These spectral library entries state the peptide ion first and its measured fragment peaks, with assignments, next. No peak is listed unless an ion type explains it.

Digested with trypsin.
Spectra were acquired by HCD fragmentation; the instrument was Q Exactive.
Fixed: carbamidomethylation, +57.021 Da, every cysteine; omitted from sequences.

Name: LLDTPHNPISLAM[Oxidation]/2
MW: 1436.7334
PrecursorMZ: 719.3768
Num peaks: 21
110.07 24 immonium H
166.05 100 y1
173.09 24 y2-CH4SO
199.18 37 a2
227.18 24 b2
237.09 85 y2
350.18 11 y3
437.21 9 y4
535.79 6 b10-H2O²⁺
544.79 5 b10²⁺
774.38 11 b7-NH3
791.41 26 b7
1001.54 18 b9
1070.56 20 b10-H2O
1071.55 11 b10-NH3
1088.59 17 b10
1096.54 12 y10
1183.63 15 b11-H2O
1201.66 12 b11
1211.56 12 y11
1272.69 14 b12
Certainty: 0.99

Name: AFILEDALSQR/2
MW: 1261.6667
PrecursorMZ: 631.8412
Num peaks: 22
101.07 4 immonium Q
120.08 51 immonium F
175.12 15 y1
191.12 50 a2
199.18 20 int IL-CO
201.12 8 int LS
215.14 5 int LE-CO
219.11 88 b2
227.18 10 int IL
233.16 7 int FI-CO
243.13 6 int LE
261.16 5 int FI
332.20 36 b3
373.18 5 y3-NH3
390.21 18 y3
503.30 15 y4
689.36 49 b6
800.39 9 y7-H2O
801.38 5 y7-NH3
818.40 90 y7
931.49 100 y8
1044.57 33 y9
Certainty: 0.99

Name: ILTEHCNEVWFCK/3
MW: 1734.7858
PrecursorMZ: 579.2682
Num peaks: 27
102.06 5 immonium E
110.07 38 immonium H
120.08 32 immonium F
129.10 19 y1-H2O
130.09 15 y1-NH3
133.04 12 immonium C(cam)
147.11 27 y1
159.09 22 immonium W
199.18 100 a2
227.18 27 b2
289.13 10 y2-H2O
290.12 4 y2-NH3
307.14 59 y2
308.11 7 int FC
368.16 12 int TEH
454.21 36 y3
695.79 4 y10-H2O²⁺
739.36 12 y5
746.81 5 y11-NH3²⁺
755.32 39 y11²⁺
802.85 6 y12-H2O²⁺
811.86 28 y12²⁺
868.39 7 b7
982.45 10 y7
997.44 10 b8
1142.48 21 y8
1279.53 5 y9
Certainty: 0.99

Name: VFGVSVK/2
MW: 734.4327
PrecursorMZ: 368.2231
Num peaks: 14
120.08 100 immonium F
129.10 25 y1-H2O
130.09 14 y1-NH3
147.11 35 y1
219.15 47 a2
226.12 9 int GVS-H2O
244.13 10 int GVS
246.18 8 y2
247.15 6 b2
333.21 18 y3
359.22 8 precursor-H2O²⁺
391.20 3 int FGVS
489.30 65 y5
636.37 55 y6
Certainty: 0.98